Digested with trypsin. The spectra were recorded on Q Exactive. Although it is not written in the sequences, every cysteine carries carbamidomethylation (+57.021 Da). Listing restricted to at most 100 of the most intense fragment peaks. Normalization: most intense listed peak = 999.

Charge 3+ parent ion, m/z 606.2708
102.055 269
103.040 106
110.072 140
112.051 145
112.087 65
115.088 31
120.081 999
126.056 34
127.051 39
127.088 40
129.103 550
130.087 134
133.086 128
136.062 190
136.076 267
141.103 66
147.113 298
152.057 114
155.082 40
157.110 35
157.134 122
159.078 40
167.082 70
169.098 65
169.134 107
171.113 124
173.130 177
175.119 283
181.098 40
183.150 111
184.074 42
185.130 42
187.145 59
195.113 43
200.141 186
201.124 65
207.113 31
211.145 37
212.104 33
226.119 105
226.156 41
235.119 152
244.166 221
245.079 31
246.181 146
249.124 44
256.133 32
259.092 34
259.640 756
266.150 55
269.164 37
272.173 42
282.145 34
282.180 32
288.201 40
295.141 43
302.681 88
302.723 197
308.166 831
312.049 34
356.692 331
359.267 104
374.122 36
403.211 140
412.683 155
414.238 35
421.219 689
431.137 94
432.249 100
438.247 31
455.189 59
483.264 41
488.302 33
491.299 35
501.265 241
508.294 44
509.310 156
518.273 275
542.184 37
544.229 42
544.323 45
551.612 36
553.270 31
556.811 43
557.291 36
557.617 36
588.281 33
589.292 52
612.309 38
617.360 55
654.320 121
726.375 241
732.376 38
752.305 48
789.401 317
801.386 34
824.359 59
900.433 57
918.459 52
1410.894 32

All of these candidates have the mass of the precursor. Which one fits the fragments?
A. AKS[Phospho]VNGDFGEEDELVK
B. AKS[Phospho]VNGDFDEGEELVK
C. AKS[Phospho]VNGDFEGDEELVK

Chosen: C (AKS[Phospho]VNGDFEGDEELVK).

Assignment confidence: secure, 99%
Annotation:
102.06  Imm-E
120.08  Imm-F
129.10  y1-18
130.09  y1-17
147.11  y1
184.07  b3(2+)
200.14  b2
246.18  y2
269.16  b3-98
359.27  y3
374.12  internal DEE
488.30  y4
617.36  y5
654.32  b7-98
732.38  y6
752.31  b7
789.40  y7
801.39  b8-98
900.43  y8-18
918.46  y8